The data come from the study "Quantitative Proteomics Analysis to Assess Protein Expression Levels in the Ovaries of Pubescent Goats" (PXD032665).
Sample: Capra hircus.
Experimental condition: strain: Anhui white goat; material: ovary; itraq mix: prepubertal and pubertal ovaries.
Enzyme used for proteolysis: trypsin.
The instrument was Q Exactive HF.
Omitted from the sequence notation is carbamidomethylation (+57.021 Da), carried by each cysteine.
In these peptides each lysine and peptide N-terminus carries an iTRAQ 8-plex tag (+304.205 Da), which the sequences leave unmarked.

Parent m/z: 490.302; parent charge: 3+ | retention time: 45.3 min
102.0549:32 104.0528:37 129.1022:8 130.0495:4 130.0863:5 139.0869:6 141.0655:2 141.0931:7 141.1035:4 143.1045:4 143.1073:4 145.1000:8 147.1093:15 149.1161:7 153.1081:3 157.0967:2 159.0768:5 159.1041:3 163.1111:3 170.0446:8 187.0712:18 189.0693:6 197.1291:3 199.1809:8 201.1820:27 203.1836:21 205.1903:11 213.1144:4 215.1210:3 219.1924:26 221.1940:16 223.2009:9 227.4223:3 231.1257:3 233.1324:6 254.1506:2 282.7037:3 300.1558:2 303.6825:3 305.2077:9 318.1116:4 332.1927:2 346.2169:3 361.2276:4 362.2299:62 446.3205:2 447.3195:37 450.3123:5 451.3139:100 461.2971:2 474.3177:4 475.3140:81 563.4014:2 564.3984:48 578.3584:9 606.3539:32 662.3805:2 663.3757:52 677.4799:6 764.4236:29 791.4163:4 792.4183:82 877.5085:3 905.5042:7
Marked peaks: y1 at 451.3139, y2 at 564.3984, y2++ at 282.7037, y3 at 677.4799, b1 at 362.2299, b2 at 475.3140, b3 at 606.3539, b4 at 663.3757, b5 at 792.4183, b6 at 905.5042, a2 at 447.3195, a3 at 578.3584, a5 at 764.4236, a6 at 877.5085, int(GE-CO) at 159.0768, int(GE) at 187.0712, int(MG) at 189.0693, int(GEI) at 300.1558, int(MGE) at 318.1116, Imm-E at 102.0549, Imm-M at 104.0528, intact tag at 305.2077
Proposed peptide: GLMGEIIK (confidence 99%)
Modified residues: only the fixed ones
Elemental formula: C52[13C]14H117N15[15N]2O17S
Monoisotopic mass: 1467.8944 Da
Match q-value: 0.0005